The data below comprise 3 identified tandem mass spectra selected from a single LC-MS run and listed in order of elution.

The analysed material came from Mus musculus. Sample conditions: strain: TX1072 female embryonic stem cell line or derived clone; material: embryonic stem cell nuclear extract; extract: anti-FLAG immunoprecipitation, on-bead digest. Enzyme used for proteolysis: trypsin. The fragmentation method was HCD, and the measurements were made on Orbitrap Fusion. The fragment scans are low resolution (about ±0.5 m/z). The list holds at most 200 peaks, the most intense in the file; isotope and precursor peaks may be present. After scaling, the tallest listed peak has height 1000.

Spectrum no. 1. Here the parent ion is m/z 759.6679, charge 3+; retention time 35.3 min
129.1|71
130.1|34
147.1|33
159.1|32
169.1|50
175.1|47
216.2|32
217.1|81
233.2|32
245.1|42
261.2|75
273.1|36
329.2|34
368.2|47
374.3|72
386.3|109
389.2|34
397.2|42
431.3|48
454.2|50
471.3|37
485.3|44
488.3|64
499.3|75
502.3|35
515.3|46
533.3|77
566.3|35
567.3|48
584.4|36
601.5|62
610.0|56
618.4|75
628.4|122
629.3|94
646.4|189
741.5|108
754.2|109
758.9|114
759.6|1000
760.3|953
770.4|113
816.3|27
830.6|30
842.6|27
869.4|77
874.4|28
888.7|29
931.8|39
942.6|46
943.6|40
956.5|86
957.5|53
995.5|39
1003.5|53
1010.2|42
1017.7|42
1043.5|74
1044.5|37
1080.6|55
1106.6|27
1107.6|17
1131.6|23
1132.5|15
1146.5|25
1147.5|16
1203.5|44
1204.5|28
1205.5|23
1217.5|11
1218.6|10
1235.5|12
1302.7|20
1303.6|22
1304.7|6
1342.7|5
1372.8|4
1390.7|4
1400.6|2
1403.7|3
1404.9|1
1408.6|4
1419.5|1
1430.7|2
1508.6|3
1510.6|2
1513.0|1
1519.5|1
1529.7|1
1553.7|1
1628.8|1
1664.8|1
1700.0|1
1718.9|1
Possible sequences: {"LMGIKSEDEAGCSSVDEESYK": "confident, 99%"}
Monoisotopic mass: 2275.9824 Da | Neutral mass: 2275.982 Da
Matched peaks: y1-H2O at 129.1; y1 at 147.1; a2 at 217.1; b2 at 245.1; y3 at 397.2; b9^2+ at 502.3; b11^2+ at 566.3; b7-H2O at 741.5; y6 at 770.4; y7 at 869.4; b8 at 874.4; y8 at 956.5; y8 isotope at 957.5; b9 at 1003.5; y9 at 1043.5; y9 isotope at 1044.5; b11 at 1131.6; b11 isotope at 1132.5; y10 at 1146.5; y10 isotope at 1147.5; y11 at 1203.5; y11 isotope at 1204.5; b12-NH3 at 1217.5; b12-NH3 isotope at 1218.6; b13-H2O at 1303.6; b13-H2O isotope at 1304.7; b14-H2O at 1390.7; y13 at 1403.7; b14 at 1408.6

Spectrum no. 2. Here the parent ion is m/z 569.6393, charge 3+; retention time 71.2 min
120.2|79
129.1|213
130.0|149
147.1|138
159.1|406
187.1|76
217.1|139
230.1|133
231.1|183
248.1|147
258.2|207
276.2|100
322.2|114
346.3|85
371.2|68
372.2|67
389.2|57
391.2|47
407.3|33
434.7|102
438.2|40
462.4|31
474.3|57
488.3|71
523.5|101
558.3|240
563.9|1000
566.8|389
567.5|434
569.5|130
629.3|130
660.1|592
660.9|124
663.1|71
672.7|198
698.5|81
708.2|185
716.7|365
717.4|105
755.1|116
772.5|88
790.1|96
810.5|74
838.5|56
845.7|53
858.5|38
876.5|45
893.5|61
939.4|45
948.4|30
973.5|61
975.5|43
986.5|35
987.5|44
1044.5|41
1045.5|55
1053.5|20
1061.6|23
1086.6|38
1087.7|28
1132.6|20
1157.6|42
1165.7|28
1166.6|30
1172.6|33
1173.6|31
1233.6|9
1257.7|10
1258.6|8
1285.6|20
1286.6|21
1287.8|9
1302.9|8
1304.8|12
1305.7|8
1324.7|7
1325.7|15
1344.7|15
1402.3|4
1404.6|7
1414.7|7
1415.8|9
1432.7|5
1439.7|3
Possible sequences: {"QFLWSFRLPGEAQK": "confident, 99%"}
Monoisotopic mass: 1705.8940 Da | Neutral mass: 1705.896 Da
Matched peaks: Imm-F at 120.2; y1-H2O at 129.1; y1 at 147.1; Imm-W at 159.1; a2 at 248.1; b2-H2O or y2-NH3 at 258.2; b2 at 276.2; y3 at 346.3; b3-H2O at 371.2; b3 at 389.2; b7-H2O^2+ at 474.3; y9^2+ at 523.5; prec-H2O^3+ at 563.9; y10^2+ at 566.8; y6 at 629.3; y11^2+ at 660.1; y12^2+ at 716.7; y13^2+ at 790.1; b7-NH3 at 948.4; y9 at 1045.5; b8-NH3 at 1061.6; y10 at 1132.6; b9-H2O at 1157.6; b12 at 1432.7

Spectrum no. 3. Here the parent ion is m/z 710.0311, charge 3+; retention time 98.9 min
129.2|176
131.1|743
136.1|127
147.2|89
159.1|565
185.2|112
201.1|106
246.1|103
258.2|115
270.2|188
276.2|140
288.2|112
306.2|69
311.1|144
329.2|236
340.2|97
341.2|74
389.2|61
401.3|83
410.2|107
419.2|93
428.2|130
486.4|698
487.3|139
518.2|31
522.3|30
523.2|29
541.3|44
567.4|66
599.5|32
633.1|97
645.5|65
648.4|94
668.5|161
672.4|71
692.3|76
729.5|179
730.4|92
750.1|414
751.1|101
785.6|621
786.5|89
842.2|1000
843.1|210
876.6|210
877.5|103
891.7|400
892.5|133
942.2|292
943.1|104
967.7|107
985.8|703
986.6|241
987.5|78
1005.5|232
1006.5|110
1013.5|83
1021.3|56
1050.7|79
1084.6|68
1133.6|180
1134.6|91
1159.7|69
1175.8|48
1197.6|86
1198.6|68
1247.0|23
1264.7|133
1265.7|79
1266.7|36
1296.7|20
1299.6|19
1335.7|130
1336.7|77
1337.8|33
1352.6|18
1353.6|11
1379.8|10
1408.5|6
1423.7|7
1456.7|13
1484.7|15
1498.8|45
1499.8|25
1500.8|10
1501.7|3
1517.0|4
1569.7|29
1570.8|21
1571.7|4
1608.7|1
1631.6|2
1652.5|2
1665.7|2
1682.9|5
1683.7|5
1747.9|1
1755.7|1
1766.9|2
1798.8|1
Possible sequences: {"SASTVIAYAMKEFGWPLEK": "confident, 99%"}
Monoisotopic mass: 2127.0711 Da | Neutral mass: 2127.071 Da
Matched peaks: y1-H2O at 129.2; a2 at 131.1; Imm-Y at 136.1; y1 at 147.2; b3 at 246.1; y2-H2O at 258.2; y2 at 276.2; b4-H2O at 329.2; y3 at 389.2; b5-H2O at 428.2; y4 at 486.4; y4 isotope at 487.3; b6-H2O at 541.3; y9^2+ at 567.4; y10^2+ at 633.1; y11^2+ at 668.5; y5 at 672.4; y6 at 729.5; y6 isotope at 730.4; y12^2+ at 750.1; y13^2+ at 785.6; y14^2+ at 842.2; y7 at 876.6; y7 isotope at 877.5; y15^2+ at 891.7; y16^2+ at 942.2; y17^2+ at 985.8; y8 at 1005.5; y8 isotope at 1006.5; y18^2+ at 1021.3; y9 at 1133.6; y9 isotope at 1134.6; y10 at 1264.7; y10 isotope at 1265.7; y11 at 1335.7; y11 isotope at 1336.7; b14 at 1456.7; y12 at 1498.8; y12 isotope at 1499.8; y13 at 1569.7; y13 isotope at 1570.8; y14 at 1682.9